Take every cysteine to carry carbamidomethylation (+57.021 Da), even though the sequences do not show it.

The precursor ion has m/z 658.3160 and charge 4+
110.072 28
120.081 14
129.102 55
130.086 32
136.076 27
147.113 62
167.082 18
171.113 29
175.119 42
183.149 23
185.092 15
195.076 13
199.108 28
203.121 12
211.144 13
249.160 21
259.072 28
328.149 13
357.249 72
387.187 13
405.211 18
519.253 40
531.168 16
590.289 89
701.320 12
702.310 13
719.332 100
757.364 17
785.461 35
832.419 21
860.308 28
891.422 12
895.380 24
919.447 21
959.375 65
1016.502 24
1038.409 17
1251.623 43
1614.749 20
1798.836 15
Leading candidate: TPEADADKETVKEEAPSIEANTER, fairly high, 90%
Elemental formula: C108H176N30O46
Calculated mass: 2629.2355 Da
Mass error: -0.2 ppm
Intensity explained: 45%
Measured neutral mass: 2629.235 Da
Peak labels:
* 175.119 = y1+ +R
* 405.211 = y3+ +TE
* 519.253 = y4+ +N
* 590.289 = y5+ +A
* 719.332 = y6+ +E
* 832.419 = y7+ +I
* 919.447 = y8+ +S
* 1016.502 = y9+ +P
* 199.108 = b2+ +TP
* 328.149 = b3+ +E
* 1614.749 = b15+
* 1798.836 = b17+ +PS
* 701.320 = y6-H2O+
* 702.310 = y6-NH3+
* 171.113 = a2+
* 167.082 = PS-H2O internal
* 185.092 = PS internal
* 387.187 = KEE internal

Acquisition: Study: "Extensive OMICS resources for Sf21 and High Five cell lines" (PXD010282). Species listed for the study: Spodoptera frugiperda and Trichoplusia ni. Sample conditions: strain: Sf21; material: cells; extract: tryptic peptides, high pH reversed-phase prefractionated; method: MaxQuant Andromeda peak list, HCD FTMS. The protease here was trypsin. Fragment peaks have been charge-reduced to 1+ wherever their charge could be determined.